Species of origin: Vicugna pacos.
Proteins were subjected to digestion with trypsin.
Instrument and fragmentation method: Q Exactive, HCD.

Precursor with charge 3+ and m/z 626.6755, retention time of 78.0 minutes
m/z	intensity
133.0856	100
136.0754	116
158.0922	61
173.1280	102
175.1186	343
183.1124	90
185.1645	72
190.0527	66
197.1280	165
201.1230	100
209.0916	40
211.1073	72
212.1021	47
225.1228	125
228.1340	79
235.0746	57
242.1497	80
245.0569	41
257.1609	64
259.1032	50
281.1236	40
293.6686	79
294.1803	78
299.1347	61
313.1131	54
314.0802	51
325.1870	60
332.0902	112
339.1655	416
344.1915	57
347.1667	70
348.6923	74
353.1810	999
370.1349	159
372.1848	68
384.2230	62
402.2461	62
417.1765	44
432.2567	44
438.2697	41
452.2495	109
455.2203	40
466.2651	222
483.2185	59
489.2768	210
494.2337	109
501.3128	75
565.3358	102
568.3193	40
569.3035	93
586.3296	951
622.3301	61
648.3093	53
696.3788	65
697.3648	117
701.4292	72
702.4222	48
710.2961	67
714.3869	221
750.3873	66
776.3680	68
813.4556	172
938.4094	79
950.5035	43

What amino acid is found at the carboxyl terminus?
R = arginine.

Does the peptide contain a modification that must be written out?
Yes, the peptide bears cyclisation to pyroglutamate on the N-terminus.

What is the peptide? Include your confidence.
[-17.0265]-QVQLVETGGGLVQPGGSLR (high)

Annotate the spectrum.
- y1-NH3, 158.0922
- internal-SL-CO, 173.1280
- y1, 175.1186
- a2, 183.1124
- internal-SL, 201.1230
- b2, 211.1073
- internal-PGG, 212.1021
- internal-VQ, 228.1340
- internal-QL, 242.1497
- y6^2, 293.6686
- internal-PGGS, 299.1347
- internal-VQP, 325.1870
- b3, 339.1655
- y7-H2O^2, 348.6923
- y4, 432.2567
- internal-LVQP, 438.2697
- b4, 452.2495
- y5, 489.2768
- y6-H2O, 568.3193
- y6-NH3, 569.3035
- y6, 586.3296
- y7-H2O, 696.3788
- y7-NH3, 697.3648
- y7, 714.3869
- y8, 813.4556